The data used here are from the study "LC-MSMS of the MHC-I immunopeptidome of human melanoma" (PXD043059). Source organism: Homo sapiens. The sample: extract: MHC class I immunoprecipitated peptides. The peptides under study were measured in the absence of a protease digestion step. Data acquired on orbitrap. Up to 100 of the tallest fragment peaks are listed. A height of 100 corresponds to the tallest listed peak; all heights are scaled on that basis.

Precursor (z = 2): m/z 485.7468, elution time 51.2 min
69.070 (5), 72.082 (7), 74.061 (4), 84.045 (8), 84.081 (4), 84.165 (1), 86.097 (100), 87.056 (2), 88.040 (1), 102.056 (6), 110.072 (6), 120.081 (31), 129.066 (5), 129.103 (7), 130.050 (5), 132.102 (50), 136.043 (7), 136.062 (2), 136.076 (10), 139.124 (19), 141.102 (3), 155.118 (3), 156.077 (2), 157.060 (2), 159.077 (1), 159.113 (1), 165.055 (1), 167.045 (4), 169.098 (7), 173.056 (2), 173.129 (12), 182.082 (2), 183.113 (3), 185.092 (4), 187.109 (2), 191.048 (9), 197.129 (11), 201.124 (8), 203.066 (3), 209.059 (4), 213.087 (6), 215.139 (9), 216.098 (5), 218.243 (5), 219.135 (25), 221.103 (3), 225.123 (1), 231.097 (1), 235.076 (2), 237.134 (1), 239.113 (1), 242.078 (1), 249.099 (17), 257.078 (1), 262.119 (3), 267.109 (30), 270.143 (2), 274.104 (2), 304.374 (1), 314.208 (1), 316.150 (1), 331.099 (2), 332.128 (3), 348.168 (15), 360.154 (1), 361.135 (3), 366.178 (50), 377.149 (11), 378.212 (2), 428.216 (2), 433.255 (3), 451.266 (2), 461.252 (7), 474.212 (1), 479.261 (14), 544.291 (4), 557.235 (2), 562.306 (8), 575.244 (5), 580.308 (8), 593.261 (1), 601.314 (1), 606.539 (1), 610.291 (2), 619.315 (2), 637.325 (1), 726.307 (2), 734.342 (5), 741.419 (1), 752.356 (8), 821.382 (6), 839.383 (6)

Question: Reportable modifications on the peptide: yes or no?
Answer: No, none to report.

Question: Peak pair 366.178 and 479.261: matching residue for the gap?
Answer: For a gap of 113.083, the match is leucine or isoleucine (L/I), with residue mass 113.084.

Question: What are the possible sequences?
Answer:
#1 EHVLTGDSI (confidence 99%)

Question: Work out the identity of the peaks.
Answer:
imm. V: 72.08
imm. T: 74.06
imm. E-H2O: 84.05
imm. L/I: 86.10
imm. D: 88.04
a1: 102.06
imm. H: 110.07
y1: 132.10
internal-TG: 159.08
internal-GD: 173.06
internal-LT-H2O: 197.13
y2-H2O: 201.12
internal-DS: 203.07
internal-LT: 215.14
y2: 219.14
internal-HV: 237.13
a2: 239.11
b2-H2O: 249.10
b2: 267.11
internal-TGD: 274.10
internal-VLT: 314.21
y3-H2O: 316.15
b3-H2O: 348.17
internal-TGDS: 361.14
b3: 366.18
a4: 451.27
b4-H2O: 461.25
b4: 479.26
b5-H2O: 562.31
b5: 580.31
b6-H2O: 619.32
b6: 637.33
b7-H2O: 734.34
b7: 752.36
b8-H2O: 821.38
b8: 839.38

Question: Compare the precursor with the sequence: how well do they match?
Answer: Calculated m/z 485.7456 implies an error of +2.4 ppm.

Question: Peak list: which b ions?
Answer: b2, b3, b4, b5, b6, b7 and b8.

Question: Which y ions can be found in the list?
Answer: y1 and y2.